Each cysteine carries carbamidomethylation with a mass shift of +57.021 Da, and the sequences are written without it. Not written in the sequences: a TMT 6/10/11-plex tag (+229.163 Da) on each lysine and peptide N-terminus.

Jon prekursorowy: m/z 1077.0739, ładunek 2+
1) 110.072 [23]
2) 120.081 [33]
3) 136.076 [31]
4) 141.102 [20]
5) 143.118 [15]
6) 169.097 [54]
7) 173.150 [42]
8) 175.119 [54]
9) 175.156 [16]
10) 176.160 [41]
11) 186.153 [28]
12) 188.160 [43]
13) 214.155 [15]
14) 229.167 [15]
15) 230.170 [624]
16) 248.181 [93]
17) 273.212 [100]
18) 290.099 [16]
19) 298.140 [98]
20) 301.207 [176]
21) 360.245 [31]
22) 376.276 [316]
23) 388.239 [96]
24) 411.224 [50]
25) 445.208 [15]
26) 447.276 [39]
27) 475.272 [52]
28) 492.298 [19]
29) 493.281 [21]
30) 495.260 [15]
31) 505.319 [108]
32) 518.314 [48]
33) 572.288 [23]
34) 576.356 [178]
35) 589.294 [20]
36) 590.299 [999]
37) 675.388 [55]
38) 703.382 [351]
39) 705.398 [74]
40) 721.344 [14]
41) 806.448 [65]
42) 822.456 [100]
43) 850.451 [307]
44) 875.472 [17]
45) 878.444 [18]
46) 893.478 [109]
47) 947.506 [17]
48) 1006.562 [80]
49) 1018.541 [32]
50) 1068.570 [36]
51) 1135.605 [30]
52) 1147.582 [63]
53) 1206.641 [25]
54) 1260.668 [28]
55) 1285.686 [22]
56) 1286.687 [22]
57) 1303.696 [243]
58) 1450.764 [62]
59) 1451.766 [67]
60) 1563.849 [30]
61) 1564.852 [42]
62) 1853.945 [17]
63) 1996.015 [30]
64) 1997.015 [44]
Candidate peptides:
- ASSDIFPAELSTEAEK [99%]
Mods: only the fixed ones
Intensity explained: 87%
Cleavages seen: 15 of 15
From protein: Protein translocase subunit SecA (secA, Q55357)
Location: 572-587
Measured neutral mass: 2152.133 Da
Order not fixed by the main ion series: none
Assignments:
mz,ion
120.081,imm(F)
141.102,int(PA-CO)
169.097,int(PA)
230.170,intact tag
273.212,a1
290.099,int(SSD)
298.140,int(PAE)
301.207,b1
360.245,a2
376.276,y1
388.239,b2
411.224,int(PAEL)
445.208,int(FPAE)
447.276,a3
475.272,b3
505.319,y2
572.288,b4-H2O
576.356,y3
590.299,b4
675.388,a5
703.382,b5
705.398,y4
806.448,y5
822.456,a6
850.451,b6
875.472,y6-H2O
893.478,y6
947.506,b7
1006.562,y7
1018.541,b8
1135.605,y8
1147.582,b9
1206.641,y9
1260.668,b10
1285.686,y10-H2O
1286.687,y10-H2O M+1
1303.696,y10
1450.764,y11
1451.766,y11 M+1
1563.849,y12
1564.852,y12 M+1

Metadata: Sample: Synechococcus elongatus PCC 7942 = FACHB-805. Sample details: strain: PCC 7942. Digestion protease: trypsin. The instrument in this experiment was Q Exactive HF.